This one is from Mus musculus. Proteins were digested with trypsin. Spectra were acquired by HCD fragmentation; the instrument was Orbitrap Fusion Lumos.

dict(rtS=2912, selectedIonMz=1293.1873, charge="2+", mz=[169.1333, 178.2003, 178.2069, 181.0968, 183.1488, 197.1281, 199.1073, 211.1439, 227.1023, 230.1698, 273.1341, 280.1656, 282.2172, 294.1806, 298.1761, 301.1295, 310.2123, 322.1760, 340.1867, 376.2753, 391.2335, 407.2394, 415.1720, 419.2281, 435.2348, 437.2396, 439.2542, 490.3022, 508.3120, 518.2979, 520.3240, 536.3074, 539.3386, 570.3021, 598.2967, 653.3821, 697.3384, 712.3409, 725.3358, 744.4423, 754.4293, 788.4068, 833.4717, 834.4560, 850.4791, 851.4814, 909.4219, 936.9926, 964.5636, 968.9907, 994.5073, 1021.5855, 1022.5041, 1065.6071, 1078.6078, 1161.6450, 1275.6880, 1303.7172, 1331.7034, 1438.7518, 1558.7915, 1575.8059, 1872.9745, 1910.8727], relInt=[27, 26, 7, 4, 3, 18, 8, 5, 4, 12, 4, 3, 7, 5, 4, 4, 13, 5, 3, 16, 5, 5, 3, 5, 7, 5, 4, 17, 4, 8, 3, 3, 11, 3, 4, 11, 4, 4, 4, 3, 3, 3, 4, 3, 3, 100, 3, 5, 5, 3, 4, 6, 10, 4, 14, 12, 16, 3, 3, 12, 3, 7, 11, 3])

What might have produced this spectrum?
EPIPVLPTVHYNM(+15.99)GGIPTNYK(+229.16)
Posterior probability: 0.99
Lower-ranked matches: none

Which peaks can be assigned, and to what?
y_1 376.28, y_2 539.34, y_3 653.38, y_4 754.43, y_5 851.48, y_6 964.56, y_7 1021.59, y_8 1078.61, y_15++ 968.99, b_2 227.10, b_3 340.19, b_4 437.24, b_5 536.31, y_5-H2O 833.47, y_5-NH3 834.46, y_9-CH4SO 1161.65, y_10-CH4SO 1275.69, y_11-CH4SO 1438.75, y_12-CH4SO 1575.81, y_15-CH4SO 1872.97, y_15-CH4SO++ 936.99, b_3-H2O 322.18, b_4-H2O 419.23, b_5-H2O 518.30, b_10-H2O 1065.61, a_2 199.11, a_5 508.31, internal PV-CO 169.13, internal PI-CO 183.15, internal PV 197.13, internal PI 211.14, internal HY-CO 273.13, internal PTV-H2O 280.17, internal PTV 298.18, internal HY 301.13, internal IPV 310.21, internal HYN 415.17, internal PTVH 435.23, internal PTVHY 598.30, internal PTVHYN 712.34, whole tag 230.17